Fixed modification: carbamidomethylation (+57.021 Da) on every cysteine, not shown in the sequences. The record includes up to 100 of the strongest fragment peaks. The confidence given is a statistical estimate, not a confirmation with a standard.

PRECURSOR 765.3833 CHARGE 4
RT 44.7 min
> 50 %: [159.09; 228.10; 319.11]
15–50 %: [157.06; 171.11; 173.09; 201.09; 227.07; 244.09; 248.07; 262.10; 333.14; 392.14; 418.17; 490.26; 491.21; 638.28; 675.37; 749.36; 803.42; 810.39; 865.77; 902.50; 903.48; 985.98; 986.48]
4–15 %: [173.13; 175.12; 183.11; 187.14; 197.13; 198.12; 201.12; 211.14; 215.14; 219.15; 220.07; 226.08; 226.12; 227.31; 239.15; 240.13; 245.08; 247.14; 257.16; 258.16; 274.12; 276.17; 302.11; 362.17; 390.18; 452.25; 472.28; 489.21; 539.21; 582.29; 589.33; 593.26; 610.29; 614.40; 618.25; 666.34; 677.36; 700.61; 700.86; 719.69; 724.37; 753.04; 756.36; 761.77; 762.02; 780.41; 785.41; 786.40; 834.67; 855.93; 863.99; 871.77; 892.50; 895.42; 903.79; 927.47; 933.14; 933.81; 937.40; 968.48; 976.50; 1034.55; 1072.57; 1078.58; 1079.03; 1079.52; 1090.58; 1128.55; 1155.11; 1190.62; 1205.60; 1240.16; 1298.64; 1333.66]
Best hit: SCAVAEYGVYVKVTSIQDWVQKTIAEN
Conf.: high, 99%
Lower-ranked matches: nothing close
Mods: only the fixed ones
Formula: C136H212N34O44S
Theoretical neutral mass: 3057.5117 Da
Precursor error: -2.5 ppm
Bond coverage: 13 of 26
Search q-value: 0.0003
Order not shown by the fragments: S1-C2, Y7-I16, Q17-D18, K22-T23, E26-N27
Interpreted peaks: 159.09 -> Imm-W, 220.07 -> a2, 244.09 -> y2-H2O, 245.08 -> y2-NH3, 248.07 -> b2, 262.10 -> y2, 319.11 -> b3, 333.14 -> y3, 390.18 -> a4, 418.17 -> b4, 489.21 -> b5, 618.25 -> b6, 666.34 -> y11^2+, 675.37 -> y6, 785.41 -> y7-H2O, 786.40 -> y7-NH3, 803.42 -> y7, 855.93 -> b16-NH3^2+, 871.77 -> b23^3+, 902.50 -> y8, 933.14 -> b25^3+, 985.98 -> b18^2+, 986.48 -> b18^2+ 13C, 1079.03 -> b19^2+, 1079.52 -> b19^2+ 13C, 1128.55 -> b20^2+, 1298.64 -> b23-NH3^2+

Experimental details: The sample: material: plasma. The sample was digested using trypsin. Ions fragmented via HCD.